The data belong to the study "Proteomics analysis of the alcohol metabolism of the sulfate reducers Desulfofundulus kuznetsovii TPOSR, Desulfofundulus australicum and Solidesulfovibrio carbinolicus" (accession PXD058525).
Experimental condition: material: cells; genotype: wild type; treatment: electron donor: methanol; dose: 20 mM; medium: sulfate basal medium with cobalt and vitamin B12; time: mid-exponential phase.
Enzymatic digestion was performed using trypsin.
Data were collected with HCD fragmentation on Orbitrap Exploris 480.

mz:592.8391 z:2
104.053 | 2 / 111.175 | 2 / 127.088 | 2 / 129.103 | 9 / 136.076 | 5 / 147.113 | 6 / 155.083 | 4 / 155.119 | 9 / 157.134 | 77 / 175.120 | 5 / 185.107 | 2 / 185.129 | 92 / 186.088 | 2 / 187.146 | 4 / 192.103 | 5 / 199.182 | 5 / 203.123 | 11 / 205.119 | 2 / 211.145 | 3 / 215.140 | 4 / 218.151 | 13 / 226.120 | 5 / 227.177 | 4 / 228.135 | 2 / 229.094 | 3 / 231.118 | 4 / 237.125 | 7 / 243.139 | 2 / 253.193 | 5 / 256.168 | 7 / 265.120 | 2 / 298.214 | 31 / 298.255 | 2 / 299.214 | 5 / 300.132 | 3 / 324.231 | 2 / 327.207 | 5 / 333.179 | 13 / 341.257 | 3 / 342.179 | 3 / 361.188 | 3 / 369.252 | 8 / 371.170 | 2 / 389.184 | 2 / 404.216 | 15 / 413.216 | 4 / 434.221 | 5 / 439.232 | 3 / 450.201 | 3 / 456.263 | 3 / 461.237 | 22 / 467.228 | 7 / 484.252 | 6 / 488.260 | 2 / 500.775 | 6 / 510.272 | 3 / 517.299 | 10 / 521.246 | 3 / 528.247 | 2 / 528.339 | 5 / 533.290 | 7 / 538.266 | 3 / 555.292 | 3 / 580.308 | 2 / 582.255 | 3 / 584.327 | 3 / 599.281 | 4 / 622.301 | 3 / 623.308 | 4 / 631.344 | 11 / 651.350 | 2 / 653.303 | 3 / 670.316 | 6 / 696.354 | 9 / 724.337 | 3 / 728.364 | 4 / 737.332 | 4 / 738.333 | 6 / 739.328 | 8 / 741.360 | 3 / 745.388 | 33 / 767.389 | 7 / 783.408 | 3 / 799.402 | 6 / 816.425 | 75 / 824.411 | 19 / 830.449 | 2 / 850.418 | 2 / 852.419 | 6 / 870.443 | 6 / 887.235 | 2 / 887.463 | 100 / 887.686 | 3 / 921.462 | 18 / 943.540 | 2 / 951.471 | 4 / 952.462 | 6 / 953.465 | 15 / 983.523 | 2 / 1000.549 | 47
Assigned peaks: 147.113 (y1); 218.151 (y2); 333.179 (y3); 404.216 (y4); 517.299 (y5); 631.344 (y6); 745.388 (y7); 816.425 (y8); 887.463 (y9); 1000.549 (y10); 500.775 (y10(2+)); 185.129 (b2); 298.214 (b3); 369.252 (b4); 129.103 (y1-H2O); 728.364 (y7-NH3); 799.402 (y8-NH3); 870.443 (y9-NH3); 983.523 (y10-NH3); 651.350 (b7-NH3); 157.134 (a2); 341.257 (a4); 584.327 (precursor-NH3(2+)); 186.088 (int(AN)); 199.182 (int(LL-CO)); 227.177 (int(LL)); 228.135 (int(NL)); 229.094 (int(NN)); 256.168 (int(LAA)); 300.132 (int(ANN)); 342.179 (int(NNL)); 371.170 (int(AANN)); 413.216 (int(ANNL))
Top candidate: ALLAANNLADAK (99%)
Mods: none; Theoretical neutral mass: 1183.6561 Da; Error: +6.4 ppm; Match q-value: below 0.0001; Observed mass: 1183.664 Da